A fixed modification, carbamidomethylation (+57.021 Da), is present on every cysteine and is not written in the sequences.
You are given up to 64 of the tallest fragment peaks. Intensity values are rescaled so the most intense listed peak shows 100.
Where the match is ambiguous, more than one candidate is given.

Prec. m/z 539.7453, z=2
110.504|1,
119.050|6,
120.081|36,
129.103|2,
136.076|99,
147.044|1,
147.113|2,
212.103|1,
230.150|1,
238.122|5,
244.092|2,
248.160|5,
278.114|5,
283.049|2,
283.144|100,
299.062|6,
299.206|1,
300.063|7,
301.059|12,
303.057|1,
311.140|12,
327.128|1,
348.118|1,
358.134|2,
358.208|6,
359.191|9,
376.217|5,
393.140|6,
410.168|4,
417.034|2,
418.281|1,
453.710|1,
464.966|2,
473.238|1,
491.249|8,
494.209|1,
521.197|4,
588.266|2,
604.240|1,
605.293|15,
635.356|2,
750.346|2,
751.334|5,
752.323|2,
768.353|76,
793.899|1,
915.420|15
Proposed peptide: YFYNN[Deamidated]QTK, 0.95
Modifications: deamidation on N5 | Molecular formula: C50H67N11O16 | Theoretical neutral mass: 1077.4767 Da | Precursor mass error: -0.6 ppm | Matched intensity: 87% | Backbone bonds with an ion: 7 of 7 | Protein match: Tissue factor pathway inhibitor (TFPI, P10646) | Position in protein: 141-148 | Neutral mass: 1077.476 Da
Peaks accounted for: 120.081: imm F, 129.103: y1-H2O, 136.076: imm Y, 147.113: y1, 230.150: y2-H2O, 244.092: internal-N[Deamidated]Q, 248.160: y2, 278.114: internal-YN, 283.144: a2, 311.140: b2, 358.134: internal-NN[Deamidated]Q, 358.208: y3-H2O, 359.191: y3-NH3, 376.217: y3, 393.140: internal-YNN[Deamidated], 473.238: y4-H2O, 491.249: y4, 521.197: internal-YNN[Deamidated]Q, 588.266: y5-NH3, 605.293: y5, 750.346: y6-H2O, 751.334: y6-NH3, 768.353: y6, 915.420: y7

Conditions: The sample material stems from Homo sapiens. The proteins had been digested by trypsin. Fragmentation was carried out by HCD.